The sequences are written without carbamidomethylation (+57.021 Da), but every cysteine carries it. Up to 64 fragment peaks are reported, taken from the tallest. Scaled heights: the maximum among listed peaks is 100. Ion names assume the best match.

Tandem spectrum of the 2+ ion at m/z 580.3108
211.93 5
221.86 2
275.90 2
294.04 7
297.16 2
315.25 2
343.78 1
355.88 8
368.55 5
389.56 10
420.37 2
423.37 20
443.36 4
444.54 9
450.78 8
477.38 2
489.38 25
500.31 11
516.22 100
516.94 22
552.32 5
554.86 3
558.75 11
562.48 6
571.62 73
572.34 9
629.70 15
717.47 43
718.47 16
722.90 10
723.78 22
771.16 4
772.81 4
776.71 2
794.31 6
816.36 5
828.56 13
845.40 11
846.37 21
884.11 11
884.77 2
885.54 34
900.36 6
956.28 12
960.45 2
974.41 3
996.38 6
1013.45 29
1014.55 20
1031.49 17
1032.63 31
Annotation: [(717.47, "y6"), (845.40, "y7 +K"), (423.37, "y7^2"), (974.41, "y8 +E"), (1031.49, "y9 +G"), (516.22, "y9^2"), (315.25, "b3 +KGE"), (771.16, "b7"), (1013.45, "b9 +LE"), (297.16, "b3-18"), (996.38, "b9-17"), (571.62, "prec-18^2"), (718.47, "y6 isotope"), (1014.55, "b9 isotope")]
Best candidate: KGEKPCALEK (confident)
Mods: only the fixed ones | Precursor mass error: +0.3 ppm | Cleavages seen: 6 of 9 | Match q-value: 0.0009 | Organism: Homo sapiens | Order taken from the database: P5-A7, L8-E9

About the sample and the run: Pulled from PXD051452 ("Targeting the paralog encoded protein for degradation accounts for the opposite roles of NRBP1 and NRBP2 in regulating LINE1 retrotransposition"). This one is from Homo sapiens. Protease used: trypsin. Fragment masses are of low resolution, good to about 0.5 m/z.